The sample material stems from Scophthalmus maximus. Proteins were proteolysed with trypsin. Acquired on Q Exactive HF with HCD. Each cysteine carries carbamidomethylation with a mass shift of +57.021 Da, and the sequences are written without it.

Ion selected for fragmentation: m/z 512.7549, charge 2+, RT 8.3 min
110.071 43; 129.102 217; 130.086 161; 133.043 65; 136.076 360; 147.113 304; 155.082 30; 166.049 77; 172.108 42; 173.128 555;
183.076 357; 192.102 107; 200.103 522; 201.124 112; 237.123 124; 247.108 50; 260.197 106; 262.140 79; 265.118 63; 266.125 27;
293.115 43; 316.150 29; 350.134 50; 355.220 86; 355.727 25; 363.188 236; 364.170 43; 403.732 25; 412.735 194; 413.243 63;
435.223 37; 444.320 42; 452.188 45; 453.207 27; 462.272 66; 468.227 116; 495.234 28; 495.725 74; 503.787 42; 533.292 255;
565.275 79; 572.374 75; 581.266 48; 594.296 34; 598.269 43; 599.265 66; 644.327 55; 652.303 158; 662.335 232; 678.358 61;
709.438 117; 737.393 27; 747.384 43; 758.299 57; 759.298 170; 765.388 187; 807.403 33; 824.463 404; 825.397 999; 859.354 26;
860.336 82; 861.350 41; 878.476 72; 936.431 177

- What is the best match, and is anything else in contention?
  AQYEGITDK, probability 90%

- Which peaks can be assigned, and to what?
  825.397 y7, 200.103 b2, 136.076 imm Y, 183.076 b2-NH3, 147.113 y1, 533.292 y5, 363.188 y3, 662.335 y6, 129.102 y1-H2O, 936.431 y8-NH3, 130.086 y1-NH3, 468.227 y8-H2O++, 262.140 y2, 265.118 internal YE-CO, 644.327 y6-H2O, 350.134 internal YEG, 293.115 internal YE, 172.108 a2
Further peaks fit a co-eluting peptide: TVDHQALLK (2+), giving 201.124 b2, 260.197 y2, 316.150 b3, 444.320 y4, 453.207 b4, 572.374 y5, 581.266 b5, 652.303 b6, 709.438 y6, 765.388 b7, 824.463 y7, 878.476 b8